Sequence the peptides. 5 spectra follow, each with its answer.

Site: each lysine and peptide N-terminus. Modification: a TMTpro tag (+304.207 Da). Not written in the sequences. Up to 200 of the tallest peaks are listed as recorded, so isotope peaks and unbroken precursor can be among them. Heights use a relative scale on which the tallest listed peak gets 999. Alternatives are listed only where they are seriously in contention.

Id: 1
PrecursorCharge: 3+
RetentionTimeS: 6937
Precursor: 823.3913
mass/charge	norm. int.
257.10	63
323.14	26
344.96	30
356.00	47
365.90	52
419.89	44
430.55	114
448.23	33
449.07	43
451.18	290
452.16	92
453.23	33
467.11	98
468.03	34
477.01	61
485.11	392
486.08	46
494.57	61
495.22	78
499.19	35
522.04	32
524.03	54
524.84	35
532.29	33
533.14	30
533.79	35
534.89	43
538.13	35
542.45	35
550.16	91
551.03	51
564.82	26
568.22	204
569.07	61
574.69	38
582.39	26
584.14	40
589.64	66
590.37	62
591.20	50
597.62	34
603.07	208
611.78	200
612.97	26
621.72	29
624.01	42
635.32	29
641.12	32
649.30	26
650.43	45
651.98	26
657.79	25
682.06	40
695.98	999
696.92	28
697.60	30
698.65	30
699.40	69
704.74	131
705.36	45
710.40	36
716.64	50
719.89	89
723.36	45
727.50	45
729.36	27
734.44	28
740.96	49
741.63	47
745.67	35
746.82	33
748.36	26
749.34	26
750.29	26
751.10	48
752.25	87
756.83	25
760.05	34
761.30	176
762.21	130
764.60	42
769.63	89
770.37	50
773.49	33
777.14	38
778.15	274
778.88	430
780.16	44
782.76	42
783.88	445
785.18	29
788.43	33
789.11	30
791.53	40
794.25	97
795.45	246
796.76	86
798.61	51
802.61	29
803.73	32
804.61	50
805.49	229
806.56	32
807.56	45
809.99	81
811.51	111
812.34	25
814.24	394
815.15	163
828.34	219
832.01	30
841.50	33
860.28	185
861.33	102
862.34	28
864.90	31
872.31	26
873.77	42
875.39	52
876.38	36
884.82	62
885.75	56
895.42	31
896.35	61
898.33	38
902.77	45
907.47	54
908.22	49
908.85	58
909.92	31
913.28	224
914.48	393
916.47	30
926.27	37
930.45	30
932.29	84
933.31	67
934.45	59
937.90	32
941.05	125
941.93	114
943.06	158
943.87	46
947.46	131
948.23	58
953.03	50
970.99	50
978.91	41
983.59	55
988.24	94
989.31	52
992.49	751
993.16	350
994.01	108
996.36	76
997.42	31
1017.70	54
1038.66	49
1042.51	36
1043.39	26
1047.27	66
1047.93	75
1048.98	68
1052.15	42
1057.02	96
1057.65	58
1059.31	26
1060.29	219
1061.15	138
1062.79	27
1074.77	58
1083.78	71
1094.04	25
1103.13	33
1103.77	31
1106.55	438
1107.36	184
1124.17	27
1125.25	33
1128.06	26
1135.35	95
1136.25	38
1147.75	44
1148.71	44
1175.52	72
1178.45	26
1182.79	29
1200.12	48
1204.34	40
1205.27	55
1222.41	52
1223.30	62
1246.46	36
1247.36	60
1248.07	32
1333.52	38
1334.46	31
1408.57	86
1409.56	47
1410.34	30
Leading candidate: DDPEVQFSWFVDDVEVHT
Conf.: 99%
Alternative assignments: none in contention
Peak assignments: 257.10 y2, 467.11 y4-18, 468.03 y4-18+i, 485.11 y4, 486.08 y4+i, 568.22 b7^2, 584.14 y5, 611.78 b8^2, 695.98 b9-18^2, 704.74 b9^2, 761.30 b4, 778.15 b10^2, 814.24 y7, 815.15 y7+i, 828.34 b11^2, 860.28 b5, 861.33 b5+i, 913.28 y8, 943.06 b13^2, 988.24 b6, 989.31 b6+i, 992.49 b14^2, 1057.02 b15^2, 1060.29 y9, 1061.15 y9+i, 1106.55 b16^2, 1135.35 b7, 1136.25 b7+i, 1222.41 b8, 1246.46 y10, 1333.52 y11, 1334.46 y11+i, 1408.57 b9, 1409.56 b9+i

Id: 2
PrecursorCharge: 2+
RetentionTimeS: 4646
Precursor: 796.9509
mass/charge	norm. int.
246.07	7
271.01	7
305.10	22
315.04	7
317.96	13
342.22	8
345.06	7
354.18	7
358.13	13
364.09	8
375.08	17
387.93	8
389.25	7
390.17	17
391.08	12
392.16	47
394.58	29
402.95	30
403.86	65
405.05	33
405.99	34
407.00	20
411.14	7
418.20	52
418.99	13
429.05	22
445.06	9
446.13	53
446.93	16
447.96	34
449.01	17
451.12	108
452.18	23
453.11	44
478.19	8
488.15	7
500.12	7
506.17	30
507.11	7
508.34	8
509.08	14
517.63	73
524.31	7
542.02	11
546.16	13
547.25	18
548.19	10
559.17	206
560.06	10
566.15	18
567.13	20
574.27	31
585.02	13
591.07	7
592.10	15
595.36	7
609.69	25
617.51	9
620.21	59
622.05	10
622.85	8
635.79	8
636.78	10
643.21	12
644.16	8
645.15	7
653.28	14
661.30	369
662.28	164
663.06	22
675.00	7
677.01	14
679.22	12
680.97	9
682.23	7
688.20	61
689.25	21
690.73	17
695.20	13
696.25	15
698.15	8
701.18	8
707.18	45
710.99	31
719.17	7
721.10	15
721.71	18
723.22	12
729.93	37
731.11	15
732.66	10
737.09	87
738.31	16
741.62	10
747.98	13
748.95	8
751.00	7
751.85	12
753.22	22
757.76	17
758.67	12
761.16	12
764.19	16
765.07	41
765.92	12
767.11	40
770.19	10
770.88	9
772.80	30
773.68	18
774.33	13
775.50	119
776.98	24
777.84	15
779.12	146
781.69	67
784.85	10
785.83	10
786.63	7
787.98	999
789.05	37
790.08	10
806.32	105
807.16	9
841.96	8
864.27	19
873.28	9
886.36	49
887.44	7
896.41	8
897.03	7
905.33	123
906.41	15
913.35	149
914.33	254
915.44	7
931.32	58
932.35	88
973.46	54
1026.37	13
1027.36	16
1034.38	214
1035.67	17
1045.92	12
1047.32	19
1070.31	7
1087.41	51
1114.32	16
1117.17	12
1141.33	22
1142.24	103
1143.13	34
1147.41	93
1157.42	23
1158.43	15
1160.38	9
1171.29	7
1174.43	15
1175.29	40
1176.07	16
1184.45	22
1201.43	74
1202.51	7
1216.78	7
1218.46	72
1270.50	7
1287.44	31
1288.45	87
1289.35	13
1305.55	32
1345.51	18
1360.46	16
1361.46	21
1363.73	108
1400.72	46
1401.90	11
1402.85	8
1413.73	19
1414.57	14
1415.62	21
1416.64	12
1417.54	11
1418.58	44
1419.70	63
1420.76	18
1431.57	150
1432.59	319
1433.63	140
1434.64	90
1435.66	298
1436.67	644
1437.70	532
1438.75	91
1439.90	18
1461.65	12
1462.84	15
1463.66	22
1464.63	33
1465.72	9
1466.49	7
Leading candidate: SNNSVVEIASLR
Conf.: 99%
Alternative assignments: none in contention
Peak assignments: 392.16 b1, 429.05 y4-17, 446.13 y4, 446.93 y4+i, 506.17 b2, 507.11 b2+i, 559.17 y5, 560.06 y5+i, 620.21 b3, 688.20 y6, 707.18 b4, 787.98 prec-18^2, 806.32 b5, 807.16 b5+i, 886.36 y8, 887.44 y8+i, 905.33 b6, 906.41 b6+i, 973.46 y9, 1034.38 b7, 1087.41 y10, 1147.41 b8, 1184.45 y11-17, 1218.46 b9, 1288.45 b10-17, 1289.35 b10-17+i, 1305.55 b10, 1400.72 b11-18, 1401.90 b11-18+i, 1418.58 b11

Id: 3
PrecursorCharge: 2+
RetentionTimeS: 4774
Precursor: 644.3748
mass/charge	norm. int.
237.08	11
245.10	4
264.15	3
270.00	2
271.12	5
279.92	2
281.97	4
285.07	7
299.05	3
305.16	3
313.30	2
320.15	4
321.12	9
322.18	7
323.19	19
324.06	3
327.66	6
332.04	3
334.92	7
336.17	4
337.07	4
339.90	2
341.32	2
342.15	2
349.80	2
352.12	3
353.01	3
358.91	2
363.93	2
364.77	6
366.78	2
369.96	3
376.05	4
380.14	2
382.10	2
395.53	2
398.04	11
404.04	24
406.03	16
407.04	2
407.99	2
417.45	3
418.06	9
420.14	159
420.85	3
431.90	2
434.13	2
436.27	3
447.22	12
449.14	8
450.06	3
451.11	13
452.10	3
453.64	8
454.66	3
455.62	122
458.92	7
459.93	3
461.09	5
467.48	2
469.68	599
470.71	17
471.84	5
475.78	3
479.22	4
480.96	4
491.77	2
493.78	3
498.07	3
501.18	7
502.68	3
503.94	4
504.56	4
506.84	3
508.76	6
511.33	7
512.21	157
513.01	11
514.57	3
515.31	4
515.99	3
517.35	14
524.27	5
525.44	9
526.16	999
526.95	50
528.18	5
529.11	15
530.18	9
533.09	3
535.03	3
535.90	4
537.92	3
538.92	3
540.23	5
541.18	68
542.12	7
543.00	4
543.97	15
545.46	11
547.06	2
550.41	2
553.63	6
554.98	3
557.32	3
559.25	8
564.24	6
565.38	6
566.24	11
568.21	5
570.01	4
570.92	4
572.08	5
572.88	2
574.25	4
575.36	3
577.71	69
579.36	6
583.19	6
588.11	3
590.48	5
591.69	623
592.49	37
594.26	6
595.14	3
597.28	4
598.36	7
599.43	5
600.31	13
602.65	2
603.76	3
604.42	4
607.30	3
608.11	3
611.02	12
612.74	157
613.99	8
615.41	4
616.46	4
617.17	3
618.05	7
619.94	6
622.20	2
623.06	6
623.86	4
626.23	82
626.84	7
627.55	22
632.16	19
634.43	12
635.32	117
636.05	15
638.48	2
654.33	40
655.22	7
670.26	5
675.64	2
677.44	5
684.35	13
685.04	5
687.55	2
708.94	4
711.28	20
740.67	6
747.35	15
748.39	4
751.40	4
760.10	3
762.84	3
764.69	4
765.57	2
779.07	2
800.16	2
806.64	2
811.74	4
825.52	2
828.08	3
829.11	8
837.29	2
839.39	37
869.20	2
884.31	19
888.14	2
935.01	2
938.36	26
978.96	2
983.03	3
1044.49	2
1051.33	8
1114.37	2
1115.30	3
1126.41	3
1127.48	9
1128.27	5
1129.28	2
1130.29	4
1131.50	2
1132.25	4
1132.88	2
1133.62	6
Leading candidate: VHIGQVIMS
Conf.: 99%
Alternative assignments: none in contention
Peak assignments: 404.04 b1, 420.14 b5^2, 469.68 b6^2, 526.16 b7^2, 541.18 b2, 542.12 b2+i, 591.69 b8^2, 626.23 a3, 635.32 prec-18^2, 654.33 b3, 655.22 b3+i, 839.39 b5, 938.36 b6

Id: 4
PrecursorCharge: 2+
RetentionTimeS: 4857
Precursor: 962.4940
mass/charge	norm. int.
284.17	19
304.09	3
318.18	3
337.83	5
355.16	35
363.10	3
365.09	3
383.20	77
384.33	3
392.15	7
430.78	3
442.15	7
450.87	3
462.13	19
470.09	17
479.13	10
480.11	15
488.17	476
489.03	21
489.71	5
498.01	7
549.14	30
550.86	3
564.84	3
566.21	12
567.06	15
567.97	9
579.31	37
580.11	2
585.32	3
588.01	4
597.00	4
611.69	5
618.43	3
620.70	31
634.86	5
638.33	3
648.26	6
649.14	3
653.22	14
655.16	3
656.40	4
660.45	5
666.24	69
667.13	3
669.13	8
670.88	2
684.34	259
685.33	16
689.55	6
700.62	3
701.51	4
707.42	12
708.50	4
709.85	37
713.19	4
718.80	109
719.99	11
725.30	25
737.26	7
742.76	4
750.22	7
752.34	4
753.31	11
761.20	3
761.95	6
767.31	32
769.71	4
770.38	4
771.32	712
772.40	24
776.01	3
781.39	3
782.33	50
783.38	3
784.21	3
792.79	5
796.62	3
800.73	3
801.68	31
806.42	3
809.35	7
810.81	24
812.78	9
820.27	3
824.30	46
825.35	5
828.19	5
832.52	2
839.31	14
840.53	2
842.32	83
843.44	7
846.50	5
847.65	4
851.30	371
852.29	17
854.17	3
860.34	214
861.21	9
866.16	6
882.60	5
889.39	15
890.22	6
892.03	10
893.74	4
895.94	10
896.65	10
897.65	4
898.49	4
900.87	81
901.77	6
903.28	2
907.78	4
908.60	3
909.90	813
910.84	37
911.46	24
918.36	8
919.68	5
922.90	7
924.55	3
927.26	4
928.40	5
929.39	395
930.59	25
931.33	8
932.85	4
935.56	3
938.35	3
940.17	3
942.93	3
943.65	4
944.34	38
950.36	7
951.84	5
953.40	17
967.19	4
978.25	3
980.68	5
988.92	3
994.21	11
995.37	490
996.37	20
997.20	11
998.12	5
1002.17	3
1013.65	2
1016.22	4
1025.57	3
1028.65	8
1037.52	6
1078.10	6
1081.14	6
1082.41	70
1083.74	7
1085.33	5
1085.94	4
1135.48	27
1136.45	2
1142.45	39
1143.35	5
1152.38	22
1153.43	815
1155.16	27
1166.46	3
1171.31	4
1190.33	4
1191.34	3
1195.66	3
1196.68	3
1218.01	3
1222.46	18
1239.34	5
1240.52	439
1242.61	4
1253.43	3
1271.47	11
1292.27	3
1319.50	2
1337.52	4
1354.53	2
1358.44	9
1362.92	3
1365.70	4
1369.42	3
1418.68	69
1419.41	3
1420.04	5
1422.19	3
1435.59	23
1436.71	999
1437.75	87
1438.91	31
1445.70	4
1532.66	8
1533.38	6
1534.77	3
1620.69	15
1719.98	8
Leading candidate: SSSSEGGVSASPVPSVVS
Conf.: 99%
Alternative assignments: none in contention
Peak assignments: 488.17 y5, 489.03 y5+i, 549.14 b3-17, 666.24 y7-18, 667.13 y7-18+i, 684.34 y7, 685.33 y7+i, 771.32 y8, 772.40 y8+i, 782.33 b5, 783.38 b5+i, 824.30 y9-18, 825.35 y9-18+i, 842.32 y9, 843.44 y9+i, 911.46 y10-18, 929.39 y10, 930.59 y10+i, 995.37 b8, 996.37 b8+i, 1082.41 b9, 1135.48 b10-18, 1136.45 b10-18+i, 1142.45 y13, 1143.35 y13+i, 1153.43 b10, 1240.52 b11, 1418.68 b13-18, 1436.71 b13, 1437.75 b13+i

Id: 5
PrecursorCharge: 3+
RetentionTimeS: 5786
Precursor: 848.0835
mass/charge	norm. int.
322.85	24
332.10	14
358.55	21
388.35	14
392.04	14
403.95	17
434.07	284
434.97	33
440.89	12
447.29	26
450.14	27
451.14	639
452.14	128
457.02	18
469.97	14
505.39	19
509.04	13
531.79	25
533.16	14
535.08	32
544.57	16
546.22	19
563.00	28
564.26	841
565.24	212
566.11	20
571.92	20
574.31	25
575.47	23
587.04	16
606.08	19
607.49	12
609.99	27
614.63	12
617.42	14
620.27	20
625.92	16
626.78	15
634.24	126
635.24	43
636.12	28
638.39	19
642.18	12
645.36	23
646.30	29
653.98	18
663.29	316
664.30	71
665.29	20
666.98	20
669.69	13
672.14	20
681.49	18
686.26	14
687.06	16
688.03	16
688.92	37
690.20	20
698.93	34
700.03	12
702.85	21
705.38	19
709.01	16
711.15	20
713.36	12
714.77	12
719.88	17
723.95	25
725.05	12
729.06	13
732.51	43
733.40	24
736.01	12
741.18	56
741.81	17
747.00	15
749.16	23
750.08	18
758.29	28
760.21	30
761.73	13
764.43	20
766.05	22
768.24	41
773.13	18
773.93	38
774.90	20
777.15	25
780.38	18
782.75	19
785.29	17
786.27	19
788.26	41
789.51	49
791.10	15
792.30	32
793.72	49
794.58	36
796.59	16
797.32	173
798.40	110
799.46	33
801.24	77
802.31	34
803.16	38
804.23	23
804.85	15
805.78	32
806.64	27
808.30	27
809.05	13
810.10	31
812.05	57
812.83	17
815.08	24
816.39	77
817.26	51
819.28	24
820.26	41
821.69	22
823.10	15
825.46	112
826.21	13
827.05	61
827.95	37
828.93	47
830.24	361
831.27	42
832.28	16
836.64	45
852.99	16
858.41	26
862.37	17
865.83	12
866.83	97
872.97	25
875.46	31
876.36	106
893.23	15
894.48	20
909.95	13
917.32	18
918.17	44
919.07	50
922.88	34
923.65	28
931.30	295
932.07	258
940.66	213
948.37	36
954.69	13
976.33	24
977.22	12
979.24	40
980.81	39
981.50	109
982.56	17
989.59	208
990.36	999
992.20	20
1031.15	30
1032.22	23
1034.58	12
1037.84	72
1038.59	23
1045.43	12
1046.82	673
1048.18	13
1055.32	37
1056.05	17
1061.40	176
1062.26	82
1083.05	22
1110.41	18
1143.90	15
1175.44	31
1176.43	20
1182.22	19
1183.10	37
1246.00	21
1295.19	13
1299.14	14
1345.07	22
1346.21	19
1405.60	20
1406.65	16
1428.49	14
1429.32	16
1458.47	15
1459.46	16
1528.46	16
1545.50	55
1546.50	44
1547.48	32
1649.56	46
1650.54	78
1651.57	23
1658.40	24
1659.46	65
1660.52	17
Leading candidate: ETVYC[+47.9847]LNDDDETEVLK
Conf.: 90%
Alternative assignments: none in contention
Peak assignments: 434.07 b1, 434.97 b1+i, 451.14 y1, 452.14 y1+i, 564.26 y2, 565.24 y2+i, 634.24 b3, 635.24 b3+i, 645.36 y3-18, 663.29 y3, 664.30 y3+i, 792.30 y4, 797.32 b4, 798.40 b4+i, 825.46 b11^2, 866.83 b12-18^2, 875.46 y5-18, 876.36 y5-17 or b12^2, 931.30 b13-18^2 or b5-17, 940.66 b13^2, 948.37 b5, 990.36 b14^2, 1046.82 b15^2, 1061.40 b6, 1062.26 b6+i, 1175.44 b7, 1176.43 b7+i, 1405.60 b9, 1406.65 b9+i, 1649.56 b11

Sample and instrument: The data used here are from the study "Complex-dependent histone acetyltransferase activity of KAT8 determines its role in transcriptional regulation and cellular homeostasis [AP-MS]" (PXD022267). The sample comes from Homo sapiens. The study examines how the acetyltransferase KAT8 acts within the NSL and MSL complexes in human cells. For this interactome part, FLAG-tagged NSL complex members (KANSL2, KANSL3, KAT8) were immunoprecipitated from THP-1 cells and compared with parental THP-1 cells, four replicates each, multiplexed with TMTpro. The sample: strain: THP-1; material: cells, anti-FLAG immunoprecipitate; treatment: anti-FLAG pull-down; mixed bait: parental, FLAG-KANSL2, FLAG-KANSL3, FLAG-KAT8. Peptides were produced with trypsin as the protease. The instrument in this experiment was Orbitrap Fusion Lumos; ions were fragmented by CID. Expect fragment mass errors of up to 0.5 m/z.